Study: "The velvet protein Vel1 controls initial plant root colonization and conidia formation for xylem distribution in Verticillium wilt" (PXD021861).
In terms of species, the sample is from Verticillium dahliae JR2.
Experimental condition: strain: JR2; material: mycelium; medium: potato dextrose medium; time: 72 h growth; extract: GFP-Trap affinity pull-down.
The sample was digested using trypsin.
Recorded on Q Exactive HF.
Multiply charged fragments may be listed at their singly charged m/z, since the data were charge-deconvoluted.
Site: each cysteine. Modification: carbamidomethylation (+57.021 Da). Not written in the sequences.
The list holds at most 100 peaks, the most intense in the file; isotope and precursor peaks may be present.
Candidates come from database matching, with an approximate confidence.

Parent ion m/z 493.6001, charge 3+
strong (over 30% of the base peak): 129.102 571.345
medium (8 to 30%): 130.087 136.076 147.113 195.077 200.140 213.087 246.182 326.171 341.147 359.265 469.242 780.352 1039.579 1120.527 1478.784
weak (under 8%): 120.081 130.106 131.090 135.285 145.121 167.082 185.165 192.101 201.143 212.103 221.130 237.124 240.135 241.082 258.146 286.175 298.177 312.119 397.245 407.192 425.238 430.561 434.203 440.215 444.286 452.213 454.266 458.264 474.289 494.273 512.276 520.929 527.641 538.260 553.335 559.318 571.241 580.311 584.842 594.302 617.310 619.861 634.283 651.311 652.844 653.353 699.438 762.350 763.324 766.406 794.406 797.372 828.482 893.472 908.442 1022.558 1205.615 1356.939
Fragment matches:
129.102 → y1-H2O
130.087 → y1-NH3
130.106 → y1-H2O iso1
131.090 → y1-NH3 iso1
147.113 → y1
200.140 → AK internal
201.143 → AK internal iso1
212.103 → PN internal
213.087 → a2
240.135 → EK-H2O internal
241.082 → b2
246.182 → y2
258.146 → EK internal
286.175 → y5 2+
312.119 → b3
326.171 → PDL internal
341.147 → PNE internal
359.265 → y3
425.238 → PDLV internal
440.215 → b4
454.266 → KPDL internal
469.242 → KPNE internal
474.289 → y4
553.335 → y5-H2O
571.345 → y5
617.310 → b11 2+
619.861 → y11 2+
634.283 → b6-NH3
651.311 → b6
699.438 → y6
763.324 → b7-NH3
780.352 → b7
828.482 → y7
908.442 → b8
1022.558 → y9-NH3
1039.579 → y9
1120.527 → b10
1478.784 → prec
Call: (pyro)-QEAKPNEKPDLVK
Probability correct: 0.99
Could also be: -
Chemical formula: C65H107N17O22; Monoisotopic mass: 1477.7777 Da; Precursor error: +0.5 ppm; Explained intensity: 83%; Taxon: Verticillium dahliae; Measured neutral mass: 1477.778 Da